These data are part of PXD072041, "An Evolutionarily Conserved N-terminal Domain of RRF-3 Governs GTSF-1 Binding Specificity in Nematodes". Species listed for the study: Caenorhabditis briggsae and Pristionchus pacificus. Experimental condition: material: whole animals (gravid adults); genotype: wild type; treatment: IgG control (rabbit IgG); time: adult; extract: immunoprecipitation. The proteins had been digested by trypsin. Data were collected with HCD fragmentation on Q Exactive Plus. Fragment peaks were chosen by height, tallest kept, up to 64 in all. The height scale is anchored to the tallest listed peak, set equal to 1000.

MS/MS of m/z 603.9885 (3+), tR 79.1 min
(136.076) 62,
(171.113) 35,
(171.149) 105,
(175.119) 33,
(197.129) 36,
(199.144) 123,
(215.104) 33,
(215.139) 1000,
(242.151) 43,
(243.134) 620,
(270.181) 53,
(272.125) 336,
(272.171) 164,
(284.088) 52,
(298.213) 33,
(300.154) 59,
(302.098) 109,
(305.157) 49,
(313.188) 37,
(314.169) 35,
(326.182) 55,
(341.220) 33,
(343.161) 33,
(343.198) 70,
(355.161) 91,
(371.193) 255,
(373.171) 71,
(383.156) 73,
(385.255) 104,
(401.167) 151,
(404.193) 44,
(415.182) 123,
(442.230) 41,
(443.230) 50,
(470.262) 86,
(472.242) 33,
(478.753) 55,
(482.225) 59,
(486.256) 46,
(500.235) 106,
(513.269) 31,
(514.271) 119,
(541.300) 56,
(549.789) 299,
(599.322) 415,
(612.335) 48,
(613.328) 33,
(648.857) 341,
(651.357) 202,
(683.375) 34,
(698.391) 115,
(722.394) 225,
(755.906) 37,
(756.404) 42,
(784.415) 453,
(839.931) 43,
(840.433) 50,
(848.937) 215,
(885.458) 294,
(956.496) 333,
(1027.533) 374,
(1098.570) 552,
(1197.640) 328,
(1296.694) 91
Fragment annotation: immonium Y at 136.076, internal VA at 171.113, internal VV-CO at 171.149, y1 at 175.119, internal VV at 199.144, internal DV at 215.104, a2 at 215.139, internal VAA at 242.151, b2 at 243.134, internal VVA at 270.181, internal GDV at 272.125, y2 at 272.171, internal EGD-H2O at 284.088, internal VVV at 298.213, b3 at 300.154, internal EGD at 302.098, internal VAAA at 313.188, internal DVV at 314.169, y5++ at 326.182, internal VVAA at 341.220, internal GDVV at 371.193, y3 at 385.255, internal EGDV at 401.167, b4 at 415.182, y7++ at 443.230, y8++ at 478.753, y9++ at 514.271, y10++ at 549.789, y11++ at 599.322, y12++ at 648.857, y5 at 651.357, y13++ at 698.391, y6 at 722.394, y14++ at 755.906, y14++ isotope at 756.404, y15++ at 784.415, y16-H2O++ at 839.931, y16-H2O++ isotope at 840.433, y16++ at 848.937, y7 at 885.458, y8 at 956.496, y9 at 1027.533, y10 at 1098.570, y11 at 1197.640
Peptide candidates:
#1 IEGDVVVAAAYAHELPR (99%)
PTMs: none | Theoretical neutral mass: 1808.9421 Da | Bonds covered: 15 of 16 | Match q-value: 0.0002 | Observed mass: 1808.944 Da | Order not shown by the fragments: H13-E14